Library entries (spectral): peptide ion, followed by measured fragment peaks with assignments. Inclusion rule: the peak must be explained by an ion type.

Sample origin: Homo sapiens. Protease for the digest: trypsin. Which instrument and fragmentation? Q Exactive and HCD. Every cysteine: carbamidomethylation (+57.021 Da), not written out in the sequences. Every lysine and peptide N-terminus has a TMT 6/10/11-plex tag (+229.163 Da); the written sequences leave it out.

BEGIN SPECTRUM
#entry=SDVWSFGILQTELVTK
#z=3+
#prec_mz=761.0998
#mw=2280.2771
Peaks
120.081: 25 <immonium F>; 159.092: 4 <immonium W>;
213.087: 6 <int TE-H2O>; 230.170: 28 <tag ion>;
231.097: 10 <int TE>; 242.149: 11 <int LQ>;
292.128: 5 <int SFG>; 325.187: 9 <int LQT-H2O>;
343.198: 4 <int LQT>; 376.276: 56 <y1>;
432.229: 29 <b2>; 477.323: 100 <y2>;
531.298: 32 <b3>; 576.392: 56 <y3>;
689.385: 4 <a4>; 689.475: 32 <y4>;
717.377: 26 <b4>; 786.399: 21 <b5-H2O>;
804.409: 31 <b5>; 818.517: 14 <y5>;
919.567: 17 <y6>; 923.483: 4 <a6>;
933.468: 9 <b6-H2O>; 951.477: 12 <b6>;
1008.498: 98 <b7>; 1047.622: 4 <y7>;
1093.588: 12 <a8>; 1121.582: 39 <b8>;
1234.668: 11 <b9>
END SPECTRUM
Certainty: 99%